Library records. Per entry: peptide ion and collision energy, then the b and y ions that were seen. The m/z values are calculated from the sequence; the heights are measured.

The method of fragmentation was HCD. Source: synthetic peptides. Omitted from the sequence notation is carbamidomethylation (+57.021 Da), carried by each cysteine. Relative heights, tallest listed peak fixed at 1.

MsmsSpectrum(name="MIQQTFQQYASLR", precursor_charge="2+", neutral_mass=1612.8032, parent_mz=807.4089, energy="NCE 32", msms=[(175.119,1.000,"y1"),(288.203,0.052,"y2"),(373.190,0.162,"b3"),(375.235,0.124,"y3"),(433.230,0.031,"y7++"),(446.272,0.117,"y4"),(501.249,0.029,"b4"),(557.288,0.019,"y9++"),(602.297,0.028,"b5"),(865.453,0.229,"y7"),(1012.521,0.200,"y8"),(1113.569,0.278,"y9"),(1168.546,0.013,"b9"),(1241.627,0.228,"y10"),(1369.686,0.125,"y11")])

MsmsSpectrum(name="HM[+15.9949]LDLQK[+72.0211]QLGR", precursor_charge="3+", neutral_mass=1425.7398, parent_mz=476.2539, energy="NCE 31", msms=[(175.119,0.407,"y1"),(232.140,0.499,"y2"),(257.110,0.107,"b4++"),(285.102,0.260,"b2"),(313.652,0.008,"b5++"),(337.203,0.154,"y5++"),(345.224,0.733,"y3"),(377.681,0.012,"b6++"),(398.186,0.086,"b3"),(401.233,0.010,"y6++"),(473.283,1.000,"y4"),(477.739,0.113,"b7++"),(513.213,0.712,"b4"),(598.311,0.153,"b9++"),(626.297,0.326,"b5"),(673.399,0.779,"y5"),(754.355,0.346,"b6"),(801.458,0.126,"y6"),(954.471,0.003,"b7"),(1029.569,0.008,"y8"),(1082.530,0.019,"b8")])

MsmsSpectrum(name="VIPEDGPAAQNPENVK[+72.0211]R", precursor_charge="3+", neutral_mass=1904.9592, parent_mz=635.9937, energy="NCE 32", msms=[(175.119,0.256,"y1"),(213.160,0.220,"b2"),(237.655,0.011,"y3++"),(294.677,0.007,"y4++"),(310.213,0.008,"b3"),(375.235,0.084,"y2"),(407.725,0.484,"y6++"),(439.255,0.005,"b4"),(464.746,0.065,"y7++"),(474.303,0.110,"y3"),(528.775,0.014,"y8++"),(554.282,0.008,"b5"),(588.346,0.207,"y4"),(611.304,0.029,"b6"),(648.339,0.097,"y11++"),(676.849,0.021,"y12++"),(708.356,0.011,"b7"),(717.389,0.118,"y5"),(779.393,0.028,"b8"),(814.442,1.000,"y6"),(847.411,0.132,"y15++"),(850.430,0.005,"b9"),(928.485,0.296,"y7"),(978.489,0.048,"b10"),(1056.543,0.079,"y8"),(1127.580,0.023,"y9"),(1352.692,0.016,"y12")])

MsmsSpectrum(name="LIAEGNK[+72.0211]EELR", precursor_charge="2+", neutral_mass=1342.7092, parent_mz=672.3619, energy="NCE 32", msms=[(175.119,0.162,"y1"),(227.175,0.625,"b2"),(288.203,0.160,"y2"),(298.213,0.154,"b3"),(373.706,0.019,"y5++"),(417.246,0.123,"y3"),(427.255,0.022,"b4"),(430.727,0.001,"y6++"),(459.238,0.041,"y7++"),(484.277,0.002,"b5"),(523.759,0.020,"y8++"),(546.288,0.182,"y4"),(559.278,0.044,"y9++"),(585.306,0.046,"b10++"),(598.320,0.005,"b6"),(615.820,0.004,"y10++"),(746.404,0.104,"y5"),(798.436,0.005,"b7"),(860.447,0.067,"y6"),(917.469,0.547,"y7"),(1046.511,0.307,"y8"),(1056.521,0.006,"b9"),(1117.548,1.000,"y9"),(1169.605,0.026,"b10"),(1230.632,0.021,"y10")])

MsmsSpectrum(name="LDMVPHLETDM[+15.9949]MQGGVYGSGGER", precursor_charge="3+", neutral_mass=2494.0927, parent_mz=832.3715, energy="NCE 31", msms=[(175.119,1.000,"y1"),(181.095,0.065,"y3++"),(229.118,0.540,"b2"),(304.162,0.104,"y2"),(360.159,0.427,"b3"),(363.164,0.052,"y7++"),(418.204,0.147,"y4"),(441.209,0.104,"y9++"),(459.227,0.090,"b4"),(468.236,0.041,"b8++"),(505.237,0.147,"y5"),(562.258,0.662,"y6"),(576.274,0.011,"b10++"),(649.791,0.108,"b11++"),(725.321,1.000,"y7"),(807.852,0.024,"b14++"),(881.411,0.303,"y9"),(935.466,0.109,"b8"),(938.433,0.726,"y10"),(970.417,0.099,"y18++"),(1018.944,0.088,"y19++"),(1039.455,0.022,"b19++"),(1066.491,0.274,"y11"),(1068.478,0.152,"y20++"),(1151.540,0.141,"b10"),(1298.576,0.139,"b11"),(1429.616,0.046,"b12"),(1671.718,0.018,"b15"),(1689.684,0.014,"y16")])

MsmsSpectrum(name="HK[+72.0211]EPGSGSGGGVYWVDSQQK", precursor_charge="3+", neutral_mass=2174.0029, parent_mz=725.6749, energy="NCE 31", msms=[(147.113,0.176,"y1"),(275.171,0.193,"y2"),(282.642,0.026,"b4++"),(311.153,0.068,"b5++"),(338.182,0.316,"b2"),(352.682,0.006,"y6++"),(354.669,0.048,"b6++"),(383.180,0.056,"b7++"),(403.230,0.126,"y3"),(426.696,0.050,"b8++"),(445.722,0.067,"y7++"),(455.207,0.081,"b9++"),(467.225,0.473,"b3"),(483.717,0.129,"b10++"),(490.262,0.442,"y4"),(512.228,0.185,"b11++"),(527.254,0.106,"y8++"),(561.762,0.090,"b12++"),(576.788,0.014,"y9++"),(605.289,0.750,"y5"),(605.299,0.750,"y10++"),(621.299,0.128,"b5"),(643.294,0.054,"b13++"),(662.320,0.011,"y12++"),(704.357,1.000,"y6"),(708.331,0.487,"b6"),(734.347,0.008,"y14++"),(736.334,0.109,"b14++"),(765.353,0.119,"b7"),(785.868,0.025,"b15++"),(852.385,0.109,"b8"),(854.900,0.030,"y17++"),(890.437,0.956,"y7"),(909.406,0.059,"b9"),(966.428,0.106,"b10"),(1019.479,0.010,"y19++"),(1023.449,0.817,"b11"),(1053.500,0.870,"y8"),(1122.517,0.508,"b12"),(1152.568,0.032,"y9"),(1209.590,0.088,"y10"),(1266.611,0.072,"y11"),(1285.581,0.231,"b13"),(1323.633,0.042,"y12"),(1410.665,0.007,"y13"),(1471.660,0.034,"b14"),(1570.729,0.002,"b15")])

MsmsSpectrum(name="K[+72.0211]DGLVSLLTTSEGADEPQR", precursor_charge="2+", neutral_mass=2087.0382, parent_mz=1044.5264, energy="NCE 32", msms=[(175.119,0.128,"y1"),(316.150,0.278,"b2"),(373.172,0.558,"b3"),(400.230,0.437,"y3"),(486.256,0.666,"b4"),(529.273,0.448,"y4"),(585.324,0.381,"b5"),(644.300,0.139,"y5"),(672.356,0.073,"b6"),(715.337,0.056,"y6"),(772.358,0.342,"y7"),(785.440,0.126,"b7"),(801.902,0.003,"y15++"),(898.524,0.105,"b8"),(901.401,0.122,"y8"),(944.468,0.005,"y18++"),(988.433,0.374,"y9"),(999.572,0.045,"b9"),(1089.481,0.518,"y10"),(1100.620,0.004,"b10"),(1187.652,0.004,"b11"),(1190.528,1.000,"y11"),(1303.612,0.781,"y12"),(1373.716,0.002,"b13"),(1416.697,0.313,"y13"),(1444.753,0.009,"b14"),(1503.729,0.953,"y14"),(1559.780,0.006,"b15"),(1602.797,0.259,"y15"),(1688.823,0.009,"b16"),(1715.881,0.001,"y16"),(1772.902,0.041,"y17"),(1887.929,0.005,"y18")])

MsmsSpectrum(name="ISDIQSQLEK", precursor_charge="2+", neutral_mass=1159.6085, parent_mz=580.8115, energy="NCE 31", msms=[(147.113,0.222,"y1"),(201.123,0.587,"b2"),(276.155,0.085,"y2"),(316.150,0.546,"b3"),(366.698,0.008,"y6++"),(389.239,0.118,"y3"),(423.240,0.039,"y7++"),(429.234,0.040,"b4"),(517.298,0.068,"y4"),(524.269,0.013,"y9++"),(557.293,0.018,"b5"),(604.330,0.457,"y5"),(644.325,0.018,"b6"),(732.389,0.515,"y6"),(772.384,0.058,"b7"),(845.473,0.298,"y7"),(960.500,0.710,"y8"),(1014.510,0.008,"b9"),(1047.532,1.000,"y9")])

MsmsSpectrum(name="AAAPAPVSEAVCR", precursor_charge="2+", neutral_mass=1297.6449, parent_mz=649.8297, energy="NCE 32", msms=[(143.081,0.454,"b2"),(175.119,0.127,"y1"),(214.119,0.162,"b3"),(311.171,0.186,"b4"),(335.150,0.049,"y2"),(361.169,0.028,"y6++"),(382.208,0.073,"b5"),(410.703,0.003,"y7++"),(434.218,0.057,"y3"),(459.229,1.000,"y8++"),(479.261,0.005,"b6"),(494.748,0.075,"y9++"),(505.255,0.112,"y4"),(543.274,0.303,"y10++"),(578.330,0.009,"b7"),(578.793,0.108,"y11++"),(614.311,0.003,"y12++"),(634.298,0.090,"y5"),(721.330,0.412,"y6"),(820.398,0.107,"y7"),(865.441,0.002,"b10"),(917.451,0.988,"y8"),(964.510,0.003,"b11"),(988.488,0.193,"y9"),(1085.541,0.481,"y10"),(1156.578,0.024,"y11")])

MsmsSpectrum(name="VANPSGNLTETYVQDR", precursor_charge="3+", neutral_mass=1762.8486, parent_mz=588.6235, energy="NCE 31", msms=[(171.113,0.553,"b2"),(175.119,1.000,"y1"),(259.140,0.152,"y4++"),(285.156,0.436,"b3"),(290.146,0.083,"y2"),(340.672,0.055,"y5++"),(382.208,0.168,"b4"),(418.204,0.320,"y3"),(469.241,0.127,"b5"),(506.241,0.017,"y8++"),(517.273,0.501,"y4"),(640.305,0.431,"b7"),(648.315,0.064,"y11++"),(680.336,0.112,"y5"),(753.389,0.086,"b8"),(781.384,0.321,"y6"),(854.437,0.020,"b9"),(910.427,0.456,"y7"),(983.479,0.041,"b10"),(1011.474,0.027,"y8"),(1295.623,0.013,"y11")])

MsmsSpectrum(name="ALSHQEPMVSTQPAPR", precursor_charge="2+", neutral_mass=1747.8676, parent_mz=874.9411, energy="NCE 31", msms=[(175.119,0.257,"y1"),(185.128,0.034,"b2"),(272.172,0.092,"y2"),(343.209,0.003,"y3"),(409.219,0.250,"b4"),(440.262,0.163,"y4"),(537.278,0.292,"b5"),(542.284,0.062,"y10++"),(568.320,0.035,"y5"),(666.321,0.535,"b6"),(669.368,0.055,"y6"),(739.359,0.156,"b14++"),(739.364,0.156,"y13++"),(756.400,0.205,"y7"),(763.373,0.010,"b7"),(782.880,0.151,"y14++"),(839.422,0.010,"y15++"),(855.468,0.038,"y8"),(894.414,0.013,"b8"),(986.509,0.052,"y9"),(993.482,0.030,"b9"),(1080.514,0.015,"b10"),(1083.562,1.000,"y10"),(1212.604,0.331,"y11"),(1309.620,0.018,"b12"),(1340.663,0.297,"y12"),(1477.710,0.043,"b14"),(1477.722,0.043,"y13"),(1564.754,0.013,"y14")])

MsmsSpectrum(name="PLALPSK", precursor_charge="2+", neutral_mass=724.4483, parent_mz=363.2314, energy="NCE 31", msms=[(147.113,0.206,"y1"),(211.144,0.318,"b2"),(222.644,0.011,"y4++"),(234.145,0.083,"y2"),(282.181,0.186,"b3"),(331.198,1.000,"y3"),(395.265,0.095,"b4"),(444.282,0.187,"y4"),(492.318,0.015,"b5"),(515.319,0.667,"y5"),(579.350,0.022,"b6"),(628.403,0.529,"y6")])

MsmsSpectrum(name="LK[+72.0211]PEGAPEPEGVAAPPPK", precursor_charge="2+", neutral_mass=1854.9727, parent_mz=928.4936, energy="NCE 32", msms=[(147.113,0.223,"y1"),(244.166,0.484,"y2"),(314.207,0.593,"b2"),(341.218,0.271,"y3"),(438.271,1.000,"y4"),(509.308,0.203,"y5"),(540.303,0.034,"b4"),(580.345,0.036,"y6"),(594.817,0.152,"y12++"),(630.335,0.078,"y13++"),(668.361,0.172,"b6"),(771.894,0.571,"y16++"),(871.952,0.011,"y17++"),(962.531,0.278,"y10"),(1120.552,0.048,"b10"),(1188.626,0.738,"y12"),(1259.663,0.045,"y13"),(1316.684,0.215,"y14"),(1542.780,0.276,"y16")])

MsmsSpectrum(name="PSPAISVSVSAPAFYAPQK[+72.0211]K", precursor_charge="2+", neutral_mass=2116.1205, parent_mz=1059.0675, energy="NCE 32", msms=[(147.113,0.042,"y1"),(185.092,0.132,"b2"),(282.145,0.042,"b3"),(347.229,0.153,"y2"),(353.182,0.684,"b4"),(466.266,0.472,"b5"),(475.287,0.009,"y3"),(553.298,0.192,"b6"),(572.340,1.000,"y4"),(643.377,0.460,"y5"),(652.366,0.152,"b7"),(739.398,0.145,"b8"),(806.441,0.008,"y6"),(826.438,0.006,"y15++"),(838.467,0.081,"b9"),(925.499,0.063,"b10"),(953.509,0.055,"y7"),(967.025,0.048,"y18++"),(986.015,0.010,"b19++"),(996.536,0.051,"b11"),(1010.541,0.064,"y19++"),(1024.546,0.040,"y8"),(1121.599,0.795,"y9"),(1192.636,0.205,"y10"),(1279.668,0.445,"y11"),(1311.694,0.063,"b14"),(1378.737,0.097,"y12"),(1465.769,0.412,"y13"),(1474.758,0.021,"b15"),(1545.795,0.010,"b16"),(1564.837,0.079,"y14"),(1651.869,0.315,"y15"),(1770.906,0.011,"b18"),(1835.990,0.013,"y17")])